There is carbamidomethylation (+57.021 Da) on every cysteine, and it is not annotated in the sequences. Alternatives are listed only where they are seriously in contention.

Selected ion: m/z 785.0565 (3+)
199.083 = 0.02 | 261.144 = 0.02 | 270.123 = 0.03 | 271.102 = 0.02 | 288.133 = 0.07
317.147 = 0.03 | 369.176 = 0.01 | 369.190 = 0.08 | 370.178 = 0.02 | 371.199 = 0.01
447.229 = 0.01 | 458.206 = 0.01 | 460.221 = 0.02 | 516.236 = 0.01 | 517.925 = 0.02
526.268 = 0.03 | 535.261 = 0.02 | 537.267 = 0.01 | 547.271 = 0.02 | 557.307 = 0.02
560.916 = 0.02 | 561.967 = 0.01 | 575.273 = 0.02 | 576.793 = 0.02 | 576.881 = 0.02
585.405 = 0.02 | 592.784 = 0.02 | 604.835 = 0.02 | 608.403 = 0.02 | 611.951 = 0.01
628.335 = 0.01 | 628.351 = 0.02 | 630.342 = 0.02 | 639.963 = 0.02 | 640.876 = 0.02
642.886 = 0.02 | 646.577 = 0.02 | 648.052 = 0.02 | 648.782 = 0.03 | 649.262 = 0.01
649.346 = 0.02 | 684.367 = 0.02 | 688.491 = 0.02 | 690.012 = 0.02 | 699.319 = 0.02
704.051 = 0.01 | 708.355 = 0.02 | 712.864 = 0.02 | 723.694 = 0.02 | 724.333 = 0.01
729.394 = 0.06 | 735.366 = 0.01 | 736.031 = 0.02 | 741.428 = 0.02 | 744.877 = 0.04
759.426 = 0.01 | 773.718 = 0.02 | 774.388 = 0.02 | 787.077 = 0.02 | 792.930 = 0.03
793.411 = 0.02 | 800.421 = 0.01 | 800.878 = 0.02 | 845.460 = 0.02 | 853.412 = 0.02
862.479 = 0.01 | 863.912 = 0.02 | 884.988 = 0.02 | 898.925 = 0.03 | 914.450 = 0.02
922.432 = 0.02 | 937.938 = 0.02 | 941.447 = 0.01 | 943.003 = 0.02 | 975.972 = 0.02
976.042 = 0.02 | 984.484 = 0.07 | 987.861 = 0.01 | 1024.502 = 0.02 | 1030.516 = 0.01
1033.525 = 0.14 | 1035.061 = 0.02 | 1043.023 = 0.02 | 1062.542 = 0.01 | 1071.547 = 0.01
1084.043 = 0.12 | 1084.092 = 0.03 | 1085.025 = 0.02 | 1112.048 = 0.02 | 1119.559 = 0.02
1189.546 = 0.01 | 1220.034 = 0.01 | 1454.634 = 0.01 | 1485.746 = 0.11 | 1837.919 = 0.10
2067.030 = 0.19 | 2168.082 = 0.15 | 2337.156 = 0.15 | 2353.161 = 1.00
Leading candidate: WTVEN[Ammonia-loss]GVVASYIHNATAPDLGR
Reliability: less likely, 35%
Other contenders: none in contention
Fragment assignments: 270.123 b2-H2O, 288.133 b2, 369.190 b3-H2O, 516.236 b4, 526.268 y10++, 557.307 y5, 628.335 y6, 729.394 y7, 800.421 y8, 898.925 b17++, 922.432 b9-NH3, 1024.502 y20-H2O++, 1033.525 y20++, 1084.043 y21++, 1189.546 b11, 1485.746 y14, 1837.919 y18, 2353.161 prec

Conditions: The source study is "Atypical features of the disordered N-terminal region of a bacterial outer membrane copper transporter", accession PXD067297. The sample comes from Caulobacter vibrioides NA1000. Recorded for this sample: strain: NA1000; medium: PYE. Peptides were produced with trypsin as the protease. Note that the instrument was timsTOF Pro.